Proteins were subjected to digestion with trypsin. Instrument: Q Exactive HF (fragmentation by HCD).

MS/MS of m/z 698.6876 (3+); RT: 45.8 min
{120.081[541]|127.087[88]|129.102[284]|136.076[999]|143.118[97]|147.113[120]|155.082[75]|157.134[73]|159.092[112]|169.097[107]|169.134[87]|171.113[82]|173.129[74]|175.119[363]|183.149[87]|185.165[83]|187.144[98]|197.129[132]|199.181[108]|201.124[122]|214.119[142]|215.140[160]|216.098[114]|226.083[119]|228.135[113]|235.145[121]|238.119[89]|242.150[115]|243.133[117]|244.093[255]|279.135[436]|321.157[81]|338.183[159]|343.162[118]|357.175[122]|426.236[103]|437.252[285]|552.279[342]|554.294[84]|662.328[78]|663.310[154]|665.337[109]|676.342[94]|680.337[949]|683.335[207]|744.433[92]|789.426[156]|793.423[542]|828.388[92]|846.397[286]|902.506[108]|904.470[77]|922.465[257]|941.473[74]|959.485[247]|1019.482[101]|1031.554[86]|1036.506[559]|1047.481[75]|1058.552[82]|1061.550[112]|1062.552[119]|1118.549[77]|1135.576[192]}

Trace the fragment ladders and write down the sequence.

Since the precursor at m/z 698.6876 has charge 3+, its neutral mass is 2093.041 Da.

y ladder as read from the C-terminus, with water plus a proton (19.018) as the base:
y1 175.119: +156.101 = R
y2 338.183: +163.064 = Y
y3 437.252: +99.069 = V
y4 552.279: +115.027 = D
y5 680.337: +128.058 = Q
y6 793.423: +113.086 = L/I
y7 922.465: +129.042 = E
y8 1036.506: +114.041 = N
y9 1135.576: +99.070 = V
MH+ exceeds the last y ion by 958.47, corresponding to a stretch that the mass alone does not identify

The b-ion series, read from the N-terminus, with a start of 1.007 (one proton):
b2 155.082: +154.075 = possibly G + P (order not shown)
b? 426.236: +271.154 = a stretch that the mass alone does not identify
b? 554.294: +128.058 = Q
b? 683.335: +129.041 = E
b? 846.397: +163.062 = Y
b? 959.485: +113.088 = L/I
b? 1058.552: +99.067 = V

So far the sequence reads <154.075><271.154>QEYLVNELQDVYR, with masses in place of the unread parts. Leu and Ile weigh the same, so both are written L.

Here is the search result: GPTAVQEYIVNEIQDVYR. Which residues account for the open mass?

GP weighs 154.074, for the gap of 154.075.
TAV weighs 271.153, for the gap of 271.154.
Peptide mass: 2093.043 Da (calculated).

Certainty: almost certain, 99%
Interpreted peaks:
- 175.119: y1
- 338.183: y2
- 437.252: y3
- 552.279: y4
- 680.337: y5
- 793.423: y6
- 922.465: y7
- 1036.506: y8
- 1135.576: y9
- 155.082: b2
- 426.236: b5
- 554.294: b6
- 683.335: b7
- 846.397: b8
- 959.485: b9
- 1058.552: b10
- 321.157: y2-NH3
- 662.328: y5-H2O
- 663.310: y5-NH3
- 1019.482: y8-NH3
- 1118.549: y9-NH3
- 238.119: b3-H2O
- 828.388: b8-H2O
- 941.473: b9-H2O
- 127.087: a2
- 228.135: a3
- 143.118: int AV-CO
- 171.113: int AV
- 214.119: int VN
- 215.140: int EI-CO
- 216.098: int NE-CO
- 226.083: int NE-H2O
- 242.150: int IQ
- 243.133: int EI
- 244.093: int NE
- 343.162: int VNE
- 357.175: int VQE
- 136.076: immonium Y